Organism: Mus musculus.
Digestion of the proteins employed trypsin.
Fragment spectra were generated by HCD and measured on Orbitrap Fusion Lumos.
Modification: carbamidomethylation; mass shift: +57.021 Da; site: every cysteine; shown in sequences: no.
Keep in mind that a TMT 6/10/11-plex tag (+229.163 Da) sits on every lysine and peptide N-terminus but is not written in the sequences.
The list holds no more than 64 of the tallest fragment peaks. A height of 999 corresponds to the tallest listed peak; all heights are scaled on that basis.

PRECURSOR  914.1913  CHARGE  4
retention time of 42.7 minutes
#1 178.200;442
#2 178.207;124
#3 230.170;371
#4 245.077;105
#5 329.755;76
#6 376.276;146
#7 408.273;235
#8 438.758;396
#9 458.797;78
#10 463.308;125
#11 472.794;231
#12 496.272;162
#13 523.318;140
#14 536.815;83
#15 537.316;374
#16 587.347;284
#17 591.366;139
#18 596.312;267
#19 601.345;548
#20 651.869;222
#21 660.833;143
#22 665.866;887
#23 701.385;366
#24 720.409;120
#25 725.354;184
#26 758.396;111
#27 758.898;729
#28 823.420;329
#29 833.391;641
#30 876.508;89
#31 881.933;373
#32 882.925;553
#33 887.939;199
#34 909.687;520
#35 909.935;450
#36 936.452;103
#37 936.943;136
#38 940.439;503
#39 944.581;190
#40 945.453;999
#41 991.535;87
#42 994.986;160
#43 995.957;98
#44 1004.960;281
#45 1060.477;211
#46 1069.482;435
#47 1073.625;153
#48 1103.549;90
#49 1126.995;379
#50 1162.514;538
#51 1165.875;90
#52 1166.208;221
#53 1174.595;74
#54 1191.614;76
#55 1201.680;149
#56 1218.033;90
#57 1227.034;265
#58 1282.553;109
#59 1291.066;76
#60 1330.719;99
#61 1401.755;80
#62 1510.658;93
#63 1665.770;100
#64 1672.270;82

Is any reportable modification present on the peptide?
No.

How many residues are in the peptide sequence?
A total of 26 residues.

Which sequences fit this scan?
KVEEEQEADEEDVSEEEAEDREGASK
Probability correct: 99%
Lower-ranked matches: -

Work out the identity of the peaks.
intact tag at 230.170; internal DE at 245.077; y1 at 376.276; b3++ at 408.273; y6++ at 438.758; y2 at 463.308; b4++ at 472.794; y7++ at 496.272; b5++ at 537.316; y4 at 591.366; y9++ at 596.312; b6++ at 601.345; y10++ at 660.833; b7++ at 665.866; b8++ at 701.385; y5 at 720.409; y11++ at 725.354; b9++ at 758.898; b10++ at 823.420; y13++ at 833.391; y6 at 876.508; y14++ at 882.925; b11++ at 887.939; prec-H2O++++ at 909.687; prec-NH3++++ at 909.935; b12-H2O++ at 936.452; b12-NH3++ at 936.943; y15++ at 940.439; b4 at 944.581; b12++ at 945.453; y7 at 991.535; b13++ at 994.986; y16-H2O++ at 995.957; y16++ at 1004.960; y17-H2O++ at 1060.477; y17++ at 1069.482; b5 at 1073.625; y8-NH3 at 1103.549; y18++ at 1126.995; y19++ at 1162.514; y9-NH3 at 1174.595; y9 at 1191.614; b6 at 1201.680; y20-H2O++ at 1218.033; y20++ at 1227.034; y21-NH3++ at 1282.553; y21++ at 1291.066; b7 at 1330.719; b8 at 1401.755; y13 at 1665.770

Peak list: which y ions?
y1, y2, y4, y5, y6, y7, y9, y10, y11, y13, y14, y15, y16, y17, y18, y19, y20 and y21.

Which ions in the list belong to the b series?
b3, b4, b5, b6, b7, b8, b9, b10, b11, b12 and b13.

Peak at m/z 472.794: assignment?
The annotation at m/z 472.794 is b4++, which stands for the first 4 residues (KVEE), charge 2+.

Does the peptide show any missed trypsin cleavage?
2: after K1 and R21.